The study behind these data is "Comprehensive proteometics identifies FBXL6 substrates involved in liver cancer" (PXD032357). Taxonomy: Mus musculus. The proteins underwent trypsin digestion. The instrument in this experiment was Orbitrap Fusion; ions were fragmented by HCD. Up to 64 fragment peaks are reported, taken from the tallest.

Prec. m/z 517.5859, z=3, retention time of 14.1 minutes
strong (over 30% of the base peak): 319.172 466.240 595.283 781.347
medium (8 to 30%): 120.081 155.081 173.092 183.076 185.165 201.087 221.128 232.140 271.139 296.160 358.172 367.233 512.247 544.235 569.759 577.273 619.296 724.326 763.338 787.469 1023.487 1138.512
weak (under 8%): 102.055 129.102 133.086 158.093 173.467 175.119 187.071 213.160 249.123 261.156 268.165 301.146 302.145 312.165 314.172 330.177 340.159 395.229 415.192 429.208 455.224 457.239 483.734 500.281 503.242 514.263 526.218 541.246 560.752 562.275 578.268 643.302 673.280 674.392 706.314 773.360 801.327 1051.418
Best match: EALVDK[GG]GEEFSGR
Certainty: 99%
Formula: C65H103N19O25; Theoretical neutral mass: 1549.7372 Da; Mass error: -0.9 ppm; Backbone bonds with an ion: 11 of 12; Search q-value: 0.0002; From protein: Cytochrome P450 2F2 (Cyp2f2, P33267); Measured neutral mass: 1549.736 Da; Residues the ladder does not order: E1-A2
Annotated peaks: y7 = 781.35, y4 = 466.24, y5 = 595.28, y3 = 319.17, a2 = 173.09, y6 = 724.33, b2 = 201.09, y8^2 = 512.25, internal LV-CO = 185.17, y7-H2O = 763.34, F immonium = 120.08, y9^2 = 569.76, b3-H2O = 296.16, y9 = 1138.51, internal DK[GG] = 358.17, y2 = 232.14, y10^2 = 619.30, b2-H2O = 183.08, y5-H2O = 577.27, y8 = 1023.49, internal DK[GG]GE = 544.24, a1 = 102.06, internal VDK[GG] = 457.24, y1 = 175.12, internal DK[GG]G = 415.19, internal K[GG]GE = 429.21, y6-H2O = 706.31, b4-H2O = 395.23, internal LV = 213.16, b3 = 314.17, y3-NH3 = 302.15, y9-H2O^2 = 560.75, y8-H2O^2 = 503.24, internal DK[GG]-CO = 330.18, y1-NH3 = 158.09, internal GE = 187.07, internal VDK[GG]G = 514.26